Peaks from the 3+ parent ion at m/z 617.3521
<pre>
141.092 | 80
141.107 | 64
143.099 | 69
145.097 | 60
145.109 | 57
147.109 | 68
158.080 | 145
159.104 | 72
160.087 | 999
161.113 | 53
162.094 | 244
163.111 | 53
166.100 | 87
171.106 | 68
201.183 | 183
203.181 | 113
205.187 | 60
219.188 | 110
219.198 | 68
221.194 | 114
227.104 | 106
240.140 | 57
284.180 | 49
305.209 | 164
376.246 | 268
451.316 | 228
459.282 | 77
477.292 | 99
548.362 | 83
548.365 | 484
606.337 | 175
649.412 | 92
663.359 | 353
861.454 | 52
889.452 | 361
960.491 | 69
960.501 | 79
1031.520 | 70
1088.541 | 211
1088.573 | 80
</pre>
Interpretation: (+304.21)-ATEGPEAAGLTPK(+304.21) [99%]
Calculated mass: 1849.0407 Da | Error: -3.3 ppm | Backbone bonds with an ion: 11 of 12 | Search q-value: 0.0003 | Protein match: EH domain-binding protein 1-like protein 1 (Ehbp1l1, Q99MS7) | Residues: 430-442 | Residues whose order the peaks leave open: P5-E6
Ions assigned:
<pre>
141.092 | 80 ?
141.107 | 64 ?
143.099 | 69 ?
145.097 | 60 ?
145.109 | 57 ?
147.109 | 68 ?
158.080 | 145 ?
159.104 | 72 ?
160.087 | 999 ?
161.113 | 53 ?
162.094 | 244 ?
163.111 | 53 ?
166.100 | 87 ?
171.106 | 68 ?
201.183 | 183 ?
203.181 | 113 ?
205.187 | 60 ?
219.188 | 110 ?
219.198 | 68 ?
221.194 | 114 ?
227.104 | 106 ?
240.140 | 57 ?
284.180 | 49 ?
305.209 | 164 whole tag
376.246 | 268 b1
451.316 | 228 y1
459.282 | 77 b2-18
477.292 | 99 b2
548.362 | 83 ?
548.365 | 484 y2
606.337 | 175 b3
649.412 | 92 y3
663.359 | 353 b4
861.454 | 52 a6
889.452 | 361 b6
960.491 | 69 b7
960.501 | 79 ?
1031.520 | 70 b8
1088.541 | 211 b9
1088.573 | 80 ?
</pre>

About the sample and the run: The analysed material came from Mus musculus. Conditions of this sample: material: cultured fibroblast cells; time: 24 h treatment; medium: DMEM with 10% fetal bovine serum; mixed in run: normal NIH-3T3 and Ras-transformed NIH-3T3 cells treated with vehicle (DMSO), geldanamycin, PU-H71 or pochoxime A. Enzyme used for proteolysis: trypsin. The instrument used was TripleTOF 5600.